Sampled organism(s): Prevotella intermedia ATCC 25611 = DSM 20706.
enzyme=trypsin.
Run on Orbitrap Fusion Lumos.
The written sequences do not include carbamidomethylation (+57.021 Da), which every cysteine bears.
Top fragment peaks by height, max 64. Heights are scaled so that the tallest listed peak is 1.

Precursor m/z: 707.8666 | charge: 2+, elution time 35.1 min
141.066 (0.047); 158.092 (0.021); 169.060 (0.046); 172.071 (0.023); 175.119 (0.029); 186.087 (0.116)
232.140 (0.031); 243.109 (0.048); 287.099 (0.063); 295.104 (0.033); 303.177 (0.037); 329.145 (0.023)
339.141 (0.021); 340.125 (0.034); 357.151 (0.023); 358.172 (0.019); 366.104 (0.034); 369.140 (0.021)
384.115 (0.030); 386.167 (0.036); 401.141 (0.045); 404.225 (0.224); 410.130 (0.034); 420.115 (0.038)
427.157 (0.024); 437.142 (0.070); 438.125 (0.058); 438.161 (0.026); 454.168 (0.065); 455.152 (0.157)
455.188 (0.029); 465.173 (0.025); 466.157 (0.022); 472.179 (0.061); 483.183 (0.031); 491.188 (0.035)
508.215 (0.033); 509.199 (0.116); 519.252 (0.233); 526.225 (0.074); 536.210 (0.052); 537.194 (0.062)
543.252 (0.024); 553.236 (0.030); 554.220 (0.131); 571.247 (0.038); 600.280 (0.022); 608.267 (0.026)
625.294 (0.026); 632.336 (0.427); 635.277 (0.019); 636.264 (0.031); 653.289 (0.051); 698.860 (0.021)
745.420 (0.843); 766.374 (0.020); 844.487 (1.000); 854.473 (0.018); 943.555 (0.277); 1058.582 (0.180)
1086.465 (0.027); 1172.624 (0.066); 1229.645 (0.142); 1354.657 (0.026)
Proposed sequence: ANGNDVVIIDTAGR
Estimated probability: 0.98
Mods: none; Backbone bonds with an ion: 12 of 13; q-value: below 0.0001; Observed mass: 1413.719 Da; Residues the ladder does not order: A1-N2
Peak labels: 158.092 is a2, 169.060 is b2-NH3, 172.071 is NG internal, 175.119 is y1, 186.087 is b2, 232.140 is y2, 243.109 is b3, 287.099 is GND internal, 303.177 is y3, 329.145 is NDV internal, 339.141 is b4-H2O, 340.125 is b4-NH3, 357.151 is b4, 386.167 is GNDV internal, 401.141 is NGND internal, 404.225 is y4, 454.168 is b5-H2O, 455.152 is b5-NH3, 472.179 is b5, 519.252 is y5, 543.252 is a6, 553.236 is b6-H2O, 554.220 is b6-NH3, 571.247 is b6, 632.336 is y6, 653.289 is b7-NH3, 698.860 is precursor-H2O++, 745.420 is y7, 766.374 is b8-NH3, 844.487 is y8, 943.555 is y9, 1058.582 is y10, 1172.624 is y11, 1229.645 is y12